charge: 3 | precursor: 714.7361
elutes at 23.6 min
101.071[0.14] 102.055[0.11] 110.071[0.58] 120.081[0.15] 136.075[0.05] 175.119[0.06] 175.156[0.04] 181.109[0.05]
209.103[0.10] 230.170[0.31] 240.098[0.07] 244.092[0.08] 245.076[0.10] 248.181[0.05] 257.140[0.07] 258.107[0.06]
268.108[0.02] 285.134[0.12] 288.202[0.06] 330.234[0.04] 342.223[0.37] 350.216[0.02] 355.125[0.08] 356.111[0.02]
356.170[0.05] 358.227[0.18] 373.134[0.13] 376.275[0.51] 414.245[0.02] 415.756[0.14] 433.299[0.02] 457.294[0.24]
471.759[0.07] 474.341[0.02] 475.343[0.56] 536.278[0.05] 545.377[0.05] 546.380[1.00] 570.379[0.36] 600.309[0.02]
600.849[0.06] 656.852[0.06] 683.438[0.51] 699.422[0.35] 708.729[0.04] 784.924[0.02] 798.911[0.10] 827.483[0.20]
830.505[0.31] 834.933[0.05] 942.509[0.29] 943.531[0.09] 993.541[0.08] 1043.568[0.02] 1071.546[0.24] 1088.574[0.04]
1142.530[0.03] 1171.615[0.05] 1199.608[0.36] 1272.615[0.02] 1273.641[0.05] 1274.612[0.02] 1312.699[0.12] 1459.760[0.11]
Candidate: [TMT6plex]-QVLEQDEQIFHAVK[TMT6plex]
Probability correct: 99%
Modified residues: a TMT 6/10/11-plex tag on the N-terminus and a TMT 6/10/11-plex tag on K14
Elemental formula: C91[13C]8H158N22[15N]2O28
Precursor error: -1.0 ppm
Backbone bonds with an ion: 13 of 13
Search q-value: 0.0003
Species: Qipengyuania flava
Neutral mass: 2141.186 Da
Marked peaks:
101.071[0.14][immonium Q] 102.055[0.11][immonium E] 110.071[0.58][immonium H] 120.081[0.15][immonium F] 136.075[0.05][?] 175.119[0.06][?] 175.156[0.04][?] 181.109[0.05][int HA-CO]
209.103[0.10][int HA] 230.170[0.31][cleaved tag] 240.098[0.07][int EQ-H2O] 244.092[0.08][int QD] 245.076[0.10][int DE] 248.181[0.05][?] 257.140[0.07][int FH-CO] 258.107[0.06][int EQ]
268.108[0.02][?] 285.134[0.12][int FH] 288.202[0.06][?] 330.234[0.04][a1] 342.223[0.37][y4^2] 350.216[0.02][?] 355.125[0.08][int EQD-H2O] 356.111[0.02][?]
356.170[0.05][int FHA] 358.227[0.18][b1] 373.134[0.13][int EQD] 376.275[0.51][y1] 414.245[0.02][?] 415.756[0.14][y5^2] 433.299[0.02][?] 457.294[0.24][b2]
471.759[0.07][?] 474.341[0.02][?] 475.343[0.56][y2] 536.278[0.05][?] 545.377[0.05][?] 546.380[1.00][y3] 570.379[0.36][b3] 600.309[0.02][?]
600.849[0.06][y8^2] 656.852[0.06][?] 683.438[0.51][y4] 699.422[0.35][b4] 708.729[0.04][precursor-H2O^3] 784.924[0.02][?] 798.911[0.10][b11^2] 827.483[0.20][b5]
830.505[0.31][y5] 834.933[0.05][?] 942.509[0.29][b6] 943.531[0.09][?] 993.541[0.08][?] 1043.568[0.02][?] 1071.546[0.24][b7] 1088.574[0.04][?]
1142.530[0.03][?] 1171.615[0.05][a8] 1199.608[0.36][b8] 1272.615[0.02][?] 1273.641[0.05][?] 1274.612[0.02][?] 1312.699[0.12][b9] 1459.760[0.11][b10]

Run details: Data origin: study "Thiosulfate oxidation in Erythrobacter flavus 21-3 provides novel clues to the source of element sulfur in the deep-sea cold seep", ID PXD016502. The sample was obtained from Qipengyuania flava. The digest was prepared with trypsin. Tandem mass spectra were obtained on Q Exactive Plus by means of HCD fragmentation.